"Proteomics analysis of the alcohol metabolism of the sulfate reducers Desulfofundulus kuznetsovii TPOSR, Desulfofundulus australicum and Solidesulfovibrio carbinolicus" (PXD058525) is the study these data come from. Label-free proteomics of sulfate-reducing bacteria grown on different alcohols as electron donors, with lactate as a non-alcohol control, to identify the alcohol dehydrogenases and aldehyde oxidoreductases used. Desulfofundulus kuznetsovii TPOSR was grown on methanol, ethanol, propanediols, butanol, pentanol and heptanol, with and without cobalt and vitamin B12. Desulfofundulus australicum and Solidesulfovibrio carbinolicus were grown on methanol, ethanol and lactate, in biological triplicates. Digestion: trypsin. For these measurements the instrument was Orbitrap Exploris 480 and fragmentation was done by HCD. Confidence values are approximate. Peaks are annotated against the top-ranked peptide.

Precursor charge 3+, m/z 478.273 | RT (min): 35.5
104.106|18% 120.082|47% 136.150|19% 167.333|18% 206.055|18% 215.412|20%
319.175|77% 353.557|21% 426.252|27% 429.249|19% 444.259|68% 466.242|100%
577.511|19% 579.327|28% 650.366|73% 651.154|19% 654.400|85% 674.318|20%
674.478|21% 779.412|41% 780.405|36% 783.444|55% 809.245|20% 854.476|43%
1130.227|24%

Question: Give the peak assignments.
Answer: y3 (319.175) | y4 (466.242) | y5 (579.327) | y6 (650.366) | y7 (779.412) | b4 (444.259) | b6 (654.400) | b7 (783.444) | b8 (854.476) | b4-H2O (426.252) | imm F (120.082)

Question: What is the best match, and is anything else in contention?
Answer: RTVSPLEALFGSR
Match probability: 99%

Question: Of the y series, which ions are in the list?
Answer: y3, y4, y5, y6 and y7.

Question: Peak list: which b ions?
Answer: b4, b6, b7 and b8.

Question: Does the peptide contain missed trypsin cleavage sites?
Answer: 1, C-terminal to R1.

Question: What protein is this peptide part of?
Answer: Clp protease ClpC (C3Y92_06035, A0A4P6HI48, Solidesulfovibrio carbinolicus), residues 44 to 56.